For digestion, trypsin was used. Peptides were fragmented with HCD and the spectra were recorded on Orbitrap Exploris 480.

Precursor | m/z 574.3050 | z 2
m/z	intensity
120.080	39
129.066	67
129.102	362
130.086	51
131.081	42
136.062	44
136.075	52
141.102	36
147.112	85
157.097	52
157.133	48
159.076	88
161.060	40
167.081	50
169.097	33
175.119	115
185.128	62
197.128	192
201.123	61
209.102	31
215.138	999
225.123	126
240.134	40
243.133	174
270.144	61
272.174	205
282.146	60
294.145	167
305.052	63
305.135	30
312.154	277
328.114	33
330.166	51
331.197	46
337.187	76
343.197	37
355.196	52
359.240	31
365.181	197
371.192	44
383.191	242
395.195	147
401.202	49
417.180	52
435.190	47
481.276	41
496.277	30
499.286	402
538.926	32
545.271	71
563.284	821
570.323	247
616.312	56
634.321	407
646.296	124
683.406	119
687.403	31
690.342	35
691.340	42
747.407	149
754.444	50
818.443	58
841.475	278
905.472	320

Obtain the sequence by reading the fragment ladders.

Precursor m/z = 574.3050, charge = 2+, neutral mass = 1146.595 Da.

The y-ion series, read from the C-terminus, with a start of 19.018 (water plus a proton):
y1 147.112: +128.094 = K
y2 294.145: +147.033 = M(+15.99)
y3 395.195: +101.050 = T
y5 563.284: +168.089 = a gap (could be A + P, in either order)
y6 634.321: +71.037 = A
y7 747.407: +113.086 = L/I
y8 818.443: +71.036 = A
y9 905.472: +87.029 = S
MH+ minus the last y ion: 242.13 = a gap (could be E + L/I, or K + N, in either order)

b series (read from the N-terminus; start 1.007, a proton):
b2 243.133: +242.126 = a gap (could be E + L/I, or K + N, in either order)
b3 330.166: +87.033 = S
b4 401.202: +71.036 = A

Result: <gap 242.126>SALA<gap 168.089>TM[+15.9949]K, incomplete where a mass is shown. I and L are not distinguished.

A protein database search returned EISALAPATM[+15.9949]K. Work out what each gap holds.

EI weighs 242.127, for the gap of 242.126.
PA weighs 168.090, for the gap of 168.089.
The peptide's calculated mass is 1146.595 Da.

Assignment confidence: 99%
Ions assigned:
129.102 y1-H2O
130.086 y1-NH3
131.081 int(SA-CO)
141.102 int(AP-CO)
147.112 y1
157.133 int(AL-CO)
159.076 int(SA)
169.097 int(AP)
185.128 int(AL)
201.123 int(IS)
215.138 a2
225.123 b2-H2O
240.134 int(APA)
243.133 b2
270.144 int(PAT)
282.146 y5++
294.145 y2
312.154 b3-H2O
330.166 b3
331.197 y3-CH4SO
343.197 int(SALA)
383.191 b4-H2O
395.195 y3
401.202 b4
417.180 int(PATM[+15.9949])
496.277 b5-H2O
499.286 y5-CH4SO
545.271 y5-H2O
563.284 y5
570.323 y6-CH4SO
616.312 y6-H2O
634.321 y6
683.406 y7-CH4SO
747.407 y7
754.444 y8-CH4SO
818.443 y8
841.475 y9-CH4SO
905.472 y9